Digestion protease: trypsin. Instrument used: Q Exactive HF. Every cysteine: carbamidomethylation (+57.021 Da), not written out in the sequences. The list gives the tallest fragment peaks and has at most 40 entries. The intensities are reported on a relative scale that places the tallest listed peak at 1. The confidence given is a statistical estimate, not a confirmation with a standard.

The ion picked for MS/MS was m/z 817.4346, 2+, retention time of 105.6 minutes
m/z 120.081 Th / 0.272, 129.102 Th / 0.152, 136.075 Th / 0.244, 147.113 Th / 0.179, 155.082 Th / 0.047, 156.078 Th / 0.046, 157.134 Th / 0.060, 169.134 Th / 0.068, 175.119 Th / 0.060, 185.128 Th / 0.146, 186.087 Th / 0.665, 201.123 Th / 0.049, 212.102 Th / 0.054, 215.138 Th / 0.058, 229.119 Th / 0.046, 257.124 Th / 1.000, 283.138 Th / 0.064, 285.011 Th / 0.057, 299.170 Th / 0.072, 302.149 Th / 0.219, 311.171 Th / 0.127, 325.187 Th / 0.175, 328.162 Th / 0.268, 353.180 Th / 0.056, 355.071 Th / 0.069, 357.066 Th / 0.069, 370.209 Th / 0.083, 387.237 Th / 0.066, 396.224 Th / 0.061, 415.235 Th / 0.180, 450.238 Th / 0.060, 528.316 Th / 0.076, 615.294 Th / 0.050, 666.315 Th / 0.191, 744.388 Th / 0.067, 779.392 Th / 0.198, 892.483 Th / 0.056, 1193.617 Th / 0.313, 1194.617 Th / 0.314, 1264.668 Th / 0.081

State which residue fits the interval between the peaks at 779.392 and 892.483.
Observed difference: 113.091. Matching residue: leucine or isoleucine (L/I). Residue mass: 113.084.

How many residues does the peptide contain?
Residue count: 16.

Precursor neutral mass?
Result 1632.855 Da; calc: (m/z − 1.00728) × 2.

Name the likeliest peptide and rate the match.
  ANAIAPGFIITDMTAK (secure)

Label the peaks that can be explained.
imm(F) (120.081), y1-H2O+ (129.102), y1+ (147.113), internal-PG (155.082), internal-AI-CO (157.134), internal-AI (185.128), b2+ (186.087), y2-NH3+ (201.123), internal-IT (215.138), b3+ (257.124), internal-NAI (299.170), internal-PGF (302.149), b4-NH3+ (353.180), b4+ (370.209), internal-PGFI (415.235), y4+ (450.238), internal-PGFII (528.316), y6+ (666.315), y7+ (779.392), y8+ (892.483), y11+ (1193.617), y11+ 13C (1194.617), y12+ (1264.668)

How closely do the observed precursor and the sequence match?
Theoretical m/z 817.4345; mass error +0.1 ppm.

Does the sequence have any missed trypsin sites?
No site was missed.

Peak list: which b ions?
b2, b3 and b4.